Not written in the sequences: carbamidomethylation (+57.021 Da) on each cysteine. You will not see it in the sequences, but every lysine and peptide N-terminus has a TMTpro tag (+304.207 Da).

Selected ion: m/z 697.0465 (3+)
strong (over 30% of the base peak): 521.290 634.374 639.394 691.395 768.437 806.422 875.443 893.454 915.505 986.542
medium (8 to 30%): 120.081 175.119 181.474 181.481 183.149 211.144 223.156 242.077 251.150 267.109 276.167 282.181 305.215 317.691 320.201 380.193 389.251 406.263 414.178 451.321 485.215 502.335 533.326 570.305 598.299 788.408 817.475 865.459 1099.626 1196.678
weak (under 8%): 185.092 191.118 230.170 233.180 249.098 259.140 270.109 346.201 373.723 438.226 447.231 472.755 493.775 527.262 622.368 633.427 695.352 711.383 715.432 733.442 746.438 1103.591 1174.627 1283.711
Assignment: TDLGDSPLAFEHILTR (near certain, 99%)
Modified residues: only the fixed ones | Monoisotopic mass: 2088.1176 Da | Protein match: Sortilin-related receptor (Sorl1, O88307) | Position in protein: 1825-1840 | Neutral mass: 2088.118 Da | Residues the ladder does not order: none
Labelled peaks: immonium F at 120.081, y1 at 175.119, internal PL-CO at 183.149, internal SP at 185.092, internal PL at 211.144, internal HI-CO at 223.156, internal EH-H2O at 249.098, internal HI at 251.150, y2-NH3 at 259.140, internal EH at 267.109, y2 at 276.167, internal PLA at 282.181, intact tag at 305.215, y5^2 at 320.201, internal EHI at 380.193, y3 at 389.251, b1 at 406.263, internal FEH at 414.178, internal AFEH at 485.215, y8^2 at 493.775, y4 at 502.335, b2 at 521.290, internal FEHI at 527.262, y5-NH3 at 622.368, b3 at 634.374, y5 at 639.394, b4 at 691.395, internal PLAFEH at 695.352, y6 at 768.437, b5-H2O at 788.408, b5 at 806.422, a6 at 865.459, b6-H2O at 875.443, b6 at 893.454, y7 at 915.505, y8 at 986.542, y9 at 1099.626, b8 at 1103.591, b9 at 1174.627, y10 at 1196.678, y11 at 1283.711

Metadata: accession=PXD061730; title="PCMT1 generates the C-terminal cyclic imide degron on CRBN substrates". Species listed for the study: Homo sapiens and Mus musculus. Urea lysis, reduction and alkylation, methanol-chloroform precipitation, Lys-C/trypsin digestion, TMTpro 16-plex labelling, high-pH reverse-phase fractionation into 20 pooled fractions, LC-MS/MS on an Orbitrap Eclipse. Sample details: run type: fraction series; material: hippocampus; tmt channels: wild type and Crbn knockout mice (4 each); fraction: 10. The protease here was trypsin. MS instrument: Orbitrap Eclipse | fragmentation: HCD.